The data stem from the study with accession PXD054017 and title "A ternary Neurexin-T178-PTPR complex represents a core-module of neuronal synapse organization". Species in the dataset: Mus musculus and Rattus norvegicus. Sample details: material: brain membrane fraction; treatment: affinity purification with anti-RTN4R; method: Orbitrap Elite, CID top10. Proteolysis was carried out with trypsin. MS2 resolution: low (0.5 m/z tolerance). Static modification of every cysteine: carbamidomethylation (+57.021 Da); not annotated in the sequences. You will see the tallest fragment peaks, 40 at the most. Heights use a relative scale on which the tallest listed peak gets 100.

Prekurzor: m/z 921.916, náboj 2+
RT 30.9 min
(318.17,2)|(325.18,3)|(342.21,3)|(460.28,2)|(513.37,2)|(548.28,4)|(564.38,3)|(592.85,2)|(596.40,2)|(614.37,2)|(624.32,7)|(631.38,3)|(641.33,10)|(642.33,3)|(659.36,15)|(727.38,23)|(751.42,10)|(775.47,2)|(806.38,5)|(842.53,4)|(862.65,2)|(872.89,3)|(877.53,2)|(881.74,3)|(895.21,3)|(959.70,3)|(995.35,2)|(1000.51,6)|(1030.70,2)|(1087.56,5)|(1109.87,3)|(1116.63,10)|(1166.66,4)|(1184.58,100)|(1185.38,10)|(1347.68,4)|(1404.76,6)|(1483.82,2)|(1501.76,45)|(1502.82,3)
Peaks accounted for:
564.38	y5
727.38	y6 +Y
842.53	y7 +D
1000.51	y9 +SA
1087.56	y10 +S
1184.58	y11 +P
592.85	y11^2
1347.68	y12 +Y
1404.76	y13 +G
1501.76	y14 +P
751.42	y14^2
342.21	b3 +[Formyl]-KGQ
659.36	b6 +PGY
1116.63	b11
460.28	y4-NH3
1166.66	y11-H2O
1483.82	y14-H2O
325.18	b3-NH3
641.33	b6-H2O
631.38	a6
1185.38	y11 isotope
1502.82	y14 isotope
Plausible peptides:
* [Formyl]-KGQPGYPSSADYSQSSR | 0.85
PTMs: formylation on the N-terminus
Elemental formula: C77H115N23O30
Theoretical neutral mass: 1841.8180 Da
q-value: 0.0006
Protein match: Protein bassoon (Bsn, O88737)